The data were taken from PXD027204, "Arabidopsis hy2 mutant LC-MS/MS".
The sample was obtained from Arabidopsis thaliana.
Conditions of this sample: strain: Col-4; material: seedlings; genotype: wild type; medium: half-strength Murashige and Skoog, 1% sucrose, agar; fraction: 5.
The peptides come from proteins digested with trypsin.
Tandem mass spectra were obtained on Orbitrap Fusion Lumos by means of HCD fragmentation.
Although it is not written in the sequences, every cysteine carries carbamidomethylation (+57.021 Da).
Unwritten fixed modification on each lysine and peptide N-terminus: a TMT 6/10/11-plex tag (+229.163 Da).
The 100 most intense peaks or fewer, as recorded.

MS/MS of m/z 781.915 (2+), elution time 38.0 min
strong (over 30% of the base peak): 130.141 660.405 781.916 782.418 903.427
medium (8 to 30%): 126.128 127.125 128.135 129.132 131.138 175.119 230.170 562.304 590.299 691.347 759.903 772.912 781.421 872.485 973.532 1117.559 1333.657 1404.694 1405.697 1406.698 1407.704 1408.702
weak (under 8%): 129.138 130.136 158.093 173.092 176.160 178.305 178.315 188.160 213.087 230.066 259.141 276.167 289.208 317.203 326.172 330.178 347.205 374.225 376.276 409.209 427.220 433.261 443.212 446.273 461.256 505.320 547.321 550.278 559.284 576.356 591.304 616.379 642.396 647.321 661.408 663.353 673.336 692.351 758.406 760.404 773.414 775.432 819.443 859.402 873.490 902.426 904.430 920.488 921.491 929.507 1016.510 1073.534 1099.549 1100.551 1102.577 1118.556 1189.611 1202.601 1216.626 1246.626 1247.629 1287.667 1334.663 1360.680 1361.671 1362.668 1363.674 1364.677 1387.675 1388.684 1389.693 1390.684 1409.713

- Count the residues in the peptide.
  Residues: 13.

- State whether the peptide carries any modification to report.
  No, none to report.

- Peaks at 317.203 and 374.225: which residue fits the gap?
  The residue matching the gap of 57.022 is glycine (G), residue mass 57.021.

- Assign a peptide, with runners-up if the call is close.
  SGSETPDLTVATR (confidence 0.99)

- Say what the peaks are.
  126.128 -> reporter ion | 127.125 -> reporter ion | 128.135 -> reporter ion | 129.132 -> reporter ion | 129.138 -> reporter ion | 130.136 -> reporter ion | 130.141 -> reporter ion | 131.138 -> reporter ion | 158.093 -> y1-NH3 | 173.092 -> internal-AT | 175.119 -> y1 | 213.087 -> internal-PD | 230.170 -> cleaved tag | 259.141 -> y2-NH3 | 276.167 -> y2 | 289.208 -> a1 | 317.203 -> b1 | 326.172 -> internal-PDL | 330.178 -> y3-NH3 | 347.205 -> y3 | 374.225 -> b2 | 427.220 -> internal-TPDL | 433.261 -> a3 | 446.273 -> y4 | 461.256 -> b3 | 547.321 -> y5 | 562.304 -> a4 | 590.299 -> b4 | 591.304 -> b4 M+1 | 642.396 -> y6-H2O | 660.405 -> y6 | 661.408 -> y6 M+1 | 663.353 -> a5 | 673.336 -> b5-H2O | 691.347 -> b5 | 692.351 -> b5 M+1 | 758.406 -> y7-NH3 | 772.912 -> precursor-H2O^2+ | 773.414 -> precursor-H2O^2+ M+1 | 775.432 -> y7 | 781.916 -> precursor^2+ | 782.418 -> precursor^2+ M+1 | 872.485 -> y8 | 873.490 -> y8 M+1 | 903.427 -> b7 | 904.430 -> b7 M+1 | 973.532 -> y9 | 1016.510 -> b8 | 1099.549 -> b9-H2O | 1100.551 -> b9-H2O M+1 | 1102.577 -> y10 | 1117.559 -> b9 | 1118.556 -> b9 M+1 | 1189.611 -> y11 | 1216.626 -> b10 | 1246.626 -> y12 | 1247.629 -> y12 M+1 | 1287.667 -> b11

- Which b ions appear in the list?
  b1, b2, b3, b4, b5, b7, b8, b9, b10 and b11.

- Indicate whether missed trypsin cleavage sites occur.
  None were missed.

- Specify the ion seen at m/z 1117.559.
  At m/z 1117.559: b9, corresponding to the first 9 residues (SGSETPDLT), charge 1+.